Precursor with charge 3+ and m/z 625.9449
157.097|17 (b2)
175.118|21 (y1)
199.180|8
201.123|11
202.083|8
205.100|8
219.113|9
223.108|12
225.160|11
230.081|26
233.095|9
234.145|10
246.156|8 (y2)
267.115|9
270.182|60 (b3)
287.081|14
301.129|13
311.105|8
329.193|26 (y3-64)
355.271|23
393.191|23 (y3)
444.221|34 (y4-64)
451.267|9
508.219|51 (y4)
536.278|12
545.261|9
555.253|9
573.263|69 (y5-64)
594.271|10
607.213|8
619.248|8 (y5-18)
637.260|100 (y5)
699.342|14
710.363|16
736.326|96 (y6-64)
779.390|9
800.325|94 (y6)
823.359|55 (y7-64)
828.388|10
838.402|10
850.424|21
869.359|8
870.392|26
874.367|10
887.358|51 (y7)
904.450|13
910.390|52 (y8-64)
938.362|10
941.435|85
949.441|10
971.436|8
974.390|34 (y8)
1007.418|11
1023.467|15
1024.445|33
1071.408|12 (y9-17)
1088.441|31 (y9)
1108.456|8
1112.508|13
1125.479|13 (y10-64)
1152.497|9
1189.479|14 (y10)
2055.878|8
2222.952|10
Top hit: VGLIGSC[Carbamidomethyl]TNSSYEDM[Oxidation]AR
Certainty: 99%
Modifications: carbamidomethylation on C7 and oxidation on M15
Elemental formula: C75H122N22O30S2
Calculated mass: 1874.8139 Da
Intensity explained: 60%
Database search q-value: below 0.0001
Precursor neutral mass: 1874.813 Da
Further peaks fit a co-eluting peptide: YM[Oxidation]AC[Carbamidomethyl]C[Carbamidomethyl]VLYR, 2+, precursor 626.27. Ions: b2 311.105, y3 451.267, y5 710.363, y6 870.392, y7 941.435

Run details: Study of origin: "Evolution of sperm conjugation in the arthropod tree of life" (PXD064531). Conditions of this sample: organism: Cuerna striata; material: spermatostyles (pooled from several males); extract: SDS-PAGE gel slice, in-gel tryptic digest; fraction: gel slice 2. The proteins had been digested by trypsin. Which instrument? Orbitrap Fusion Lumos.